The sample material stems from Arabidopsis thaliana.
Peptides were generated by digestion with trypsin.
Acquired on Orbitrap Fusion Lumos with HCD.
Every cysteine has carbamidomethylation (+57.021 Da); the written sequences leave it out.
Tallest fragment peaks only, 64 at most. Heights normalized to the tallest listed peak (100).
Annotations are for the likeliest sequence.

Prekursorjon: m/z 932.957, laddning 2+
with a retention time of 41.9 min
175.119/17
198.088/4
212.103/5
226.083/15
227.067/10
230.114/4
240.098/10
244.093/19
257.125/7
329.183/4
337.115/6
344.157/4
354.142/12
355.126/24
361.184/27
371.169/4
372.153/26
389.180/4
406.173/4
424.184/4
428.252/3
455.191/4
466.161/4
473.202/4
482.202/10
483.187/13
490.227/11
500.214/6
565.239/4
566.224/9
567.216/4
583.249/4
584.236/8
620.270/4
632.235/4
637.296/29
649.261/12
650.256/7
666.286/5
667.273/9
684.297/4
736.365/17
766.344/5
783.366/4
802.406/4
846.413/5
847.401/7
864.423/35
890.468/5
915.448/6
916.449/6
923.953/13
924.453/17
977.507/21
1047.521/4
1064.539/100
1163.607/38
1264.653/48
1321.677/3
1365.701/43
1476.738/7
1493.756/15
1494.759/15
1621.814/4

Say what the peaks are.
[(1064.539, "y9+"), (1264.653, "y11+"), (1365.701, "y12+"), (1163.607, "y10+"), (864.423, "y7+"), (637.296, "y5+"), (361.184, "y3+"), (372.153, "b3+"), (355.126, "b3-NH3+"), (977.507, "y8+"), (244.093, "b2+"), (175.119, "y1+"), (924.453, "precursor-H2O++ M+1"), (736.365, "y6+"), (1494.759, "y13+ M+1"), (1493.756, "y13+"), (226.083, "b2-H2O+"), (483.187, "b4-NH3+"), (923.953, "precursor-H2O++"), (354.142, "b3-H2O+"), (490.227, "y4+"), (227.067, "b2-NH3+"), (482.202, "b4-H2O+"), (584.236, "b5-NH3+"), (847.401, "y7-NH3+"), (1476.738, "y13-NH3+"), (257.125, "internal QQ"), (500.214, "b4+"), (212.103, "internal QT-H2O"), (846.413, "y7-H2O+"), (329.183, "internal SIQ"), (344.157, "a3+"), (620.270, "y5-NH3+"), (684.297, "b6-H2O+"), (473.202, "y4-NH3+"), (783.366, "b7-H2O+"), (1047.521, "y9-NH3+"), (1621.814, "y14+"), (802.406, "y14-H2O++"), (583.249, "b5-H2O+"), (230.114, "internal QT"), (428.252, "internal VSIQ")]

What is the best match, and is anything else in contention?
QDQQTTVSIQVFEGER
Match confidence: 99%

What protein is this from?
Heat shock 70 kDa protein BIP1 (BIP1, Q9LKR3), residues 463 to 478; the same sequence is also encoded elsewhere (other genes: 4).